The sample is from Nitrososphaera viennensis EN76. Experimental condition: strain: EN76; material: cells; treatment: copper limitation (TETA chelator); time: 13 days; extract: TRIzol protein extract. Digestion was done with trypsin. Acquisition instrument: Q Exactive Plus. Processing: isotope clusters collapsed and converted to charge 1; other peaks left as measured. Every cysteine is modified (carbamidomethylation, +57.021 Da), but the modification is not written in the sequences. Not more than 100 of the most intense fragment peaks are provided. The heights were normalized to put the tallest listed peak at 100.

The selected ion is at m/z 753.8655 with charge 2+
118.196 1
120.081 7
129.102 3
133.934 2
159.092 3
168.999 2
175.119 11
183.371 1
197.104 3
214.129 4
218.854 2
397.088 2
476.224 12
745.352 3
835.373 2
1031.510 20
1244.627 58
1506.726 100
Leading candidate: FDGRPVNWSSWR
Estimated probability: 0.90
Mods: none; Calculated monoisotopic mass: 1505.7164 Da; Precursor mass error: +0.0 ppm; Backbone bonds with an ion: 3 of 11; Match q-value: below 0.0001; From protein: Peptidase M3A/M3B catalytic domain-containing protein (NVIE_007480, A0A060HN31); Residues whose order the peaks leave open: F1-D2, G3-R4, P5-W11
Interpreted peaks: immonium F = 120.081 | immonium W = 159.092 | y1 = 175.119 | int GR = 214.129 | b4 = 476.224 | prec-NH3²⁺ = 745.352 | y8 = 1031.510 | y10 = 1244.627 | prec = 1506.726